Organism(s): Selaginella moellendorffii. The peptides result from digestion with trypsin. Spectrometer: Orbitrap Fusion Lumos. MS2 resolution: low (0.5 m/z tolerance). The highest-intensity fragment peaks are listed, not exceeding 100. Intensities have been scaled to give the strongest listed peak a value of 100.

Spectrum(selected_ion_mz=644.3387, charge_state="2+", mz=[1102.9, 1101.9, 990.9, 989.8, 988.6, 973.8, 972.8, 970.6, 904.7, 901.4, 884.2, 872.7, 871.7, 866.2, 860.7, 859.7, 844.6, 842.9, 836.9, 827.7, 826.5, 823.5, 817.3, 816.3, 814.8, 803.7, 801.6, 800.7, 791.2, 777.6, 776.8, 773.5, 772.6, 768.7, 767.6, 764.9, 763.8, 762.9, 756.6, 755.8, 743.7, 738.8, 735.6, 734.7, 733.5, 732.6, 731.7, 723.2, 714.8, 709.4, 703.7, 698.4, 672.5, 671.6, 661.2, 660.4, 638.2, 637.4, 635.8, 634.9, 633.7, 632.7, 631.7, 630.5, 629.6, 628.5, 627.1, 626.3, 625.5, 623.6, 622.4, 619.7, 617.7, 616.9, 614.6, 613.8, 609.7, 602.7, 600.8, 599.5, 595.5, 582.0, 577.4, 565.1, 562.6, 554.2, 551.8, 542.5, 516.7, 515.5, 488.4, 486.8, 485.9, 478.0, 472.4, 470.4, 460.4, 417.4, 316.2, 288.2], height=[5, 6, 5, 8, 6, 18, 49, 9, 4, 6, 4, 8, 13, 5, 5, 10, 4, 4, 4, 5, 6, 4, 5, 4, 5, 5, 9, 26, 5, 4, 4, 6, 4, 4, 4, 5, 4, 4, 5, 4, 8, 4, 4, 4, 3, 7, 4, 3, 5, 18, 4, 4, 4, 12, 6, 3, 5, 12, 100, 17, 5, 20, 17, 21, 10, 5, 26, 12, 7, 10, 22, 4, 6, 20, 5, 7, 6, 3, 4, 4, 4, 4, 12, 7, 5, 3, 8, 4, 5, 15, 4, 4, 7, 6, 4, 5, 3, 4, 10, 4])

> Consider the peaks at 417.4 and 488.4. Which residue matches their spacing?
The gap is 71.0, which matches alanine (A), residue mass 71.0.

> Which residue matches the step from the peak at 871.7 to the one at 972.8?
Observed 101.1, residue mass 101.0, matched to threonine (T).

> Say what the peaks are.
515.5 y5; 630.5 y6; 743.7 y7; 800.7 y8; 871.7 y9; 972.8 y10; 417.4 b3; 488.4 b4; 773.5 b7; 470.4 b4-H2O; 460.4 a4; 316.2 b2 or y6++; 635.8 p-H2O++; 516.7 y5 M+1; 801.6 y8 M+1; 872.7 y9 M+1; 973.8 y10 M+1

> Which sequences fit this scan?
* WETAGLDGAVLR (prob. 0.99)

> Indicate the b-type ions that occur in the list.
b3, b4 and b7.

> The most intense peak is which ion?
That peak, m/z 635.8, is p-H2O++: the whole peptide after loss of water.

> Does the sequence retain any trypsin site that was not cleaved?
No, none.

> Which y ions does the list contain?
y5, y6, y7, y8, y9 and y10.